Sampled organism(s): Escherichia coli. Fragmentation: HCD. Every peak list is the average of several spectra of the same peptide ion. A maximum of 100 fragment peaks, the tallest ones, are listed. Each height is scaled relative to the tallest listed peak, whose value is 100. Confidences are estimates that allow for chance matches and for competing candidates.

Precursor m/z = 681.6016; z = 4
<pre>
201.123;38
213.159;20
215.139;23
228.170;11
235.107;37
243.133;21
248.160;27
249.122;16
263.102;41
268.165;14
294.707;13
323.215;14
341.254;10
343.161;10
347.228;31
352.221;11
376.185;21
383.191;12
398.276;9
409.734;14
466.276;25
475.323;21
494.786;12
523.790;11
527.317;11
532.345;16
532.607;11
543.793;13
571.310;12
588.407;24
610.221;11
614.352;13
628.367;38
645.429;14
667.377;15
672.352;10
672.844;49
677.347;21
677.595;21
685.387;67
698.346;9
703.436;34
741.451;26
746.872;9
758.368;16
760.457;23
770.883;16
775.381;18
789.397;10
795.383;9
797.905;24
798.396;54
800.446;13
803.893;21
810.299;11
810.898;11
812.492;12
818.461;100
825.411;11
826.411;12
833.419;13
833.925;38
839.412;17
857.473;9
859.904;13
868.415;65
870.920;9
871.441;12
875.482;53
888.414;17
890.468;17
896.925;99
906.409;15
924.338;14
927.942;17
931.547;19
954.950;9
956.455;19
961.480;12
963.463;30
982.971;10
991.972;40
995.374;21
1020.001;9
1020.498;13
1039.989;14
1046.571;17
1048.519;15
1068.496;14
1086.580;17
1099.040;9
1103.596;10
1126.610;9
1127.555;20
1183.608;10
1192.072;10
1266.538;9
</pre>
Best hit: KVLE[Carbamidomethyl]SAIANAEHNDGADIDDLKVTK
Match confidence: outside chance
Next best: [Carbamidomethyl]-KVLESAIANAEHNDGADIDDLKVTK - outside chance; K[Carbamidomethyl]VLESAIANAEHNDGADIDDLKVTK - outside chance
The fragments leave the site open.
Protein's organism: Escherichia coli
Fragment annotation (top candidate):
  201.123 int VT
  213.159 int VL
  228.170 b2
  248.160 y2
  294.707 y5^2
  341.254 b3
  347.228 y3
  352.221 y6^2
  409.734 y7^2
  466.276 y8^2
  475.323 y4
  523.790 y9^2
  527.317 b4
  588.407 y5
  614.352 b5
  667.377 b6-H2O
  677.347 parent-NH3^4
  677.595 parent-NH3^4 13C
  685.387 b6
  703.436 y6
  770.883 y14^2
  775.381 b14^2
  795.383 b15-NH3^2
  800.446 y7-H2O
  803.893 b15^2
  818.461 y7
  839.412 b16^2
  870.920 y16^2
  888.414 b17-NH3^2
  896.925 b17^2
  927.942 y17^2
  931.547 y8
  954.950 y18-NH3^2
  963.463 y18^2
  1020.001 y19^2
  1020.498 y19^2 13C
  1046.571 y9
  1068.496 b20^2
  1099.040 y21^2
  1192.072 y22^2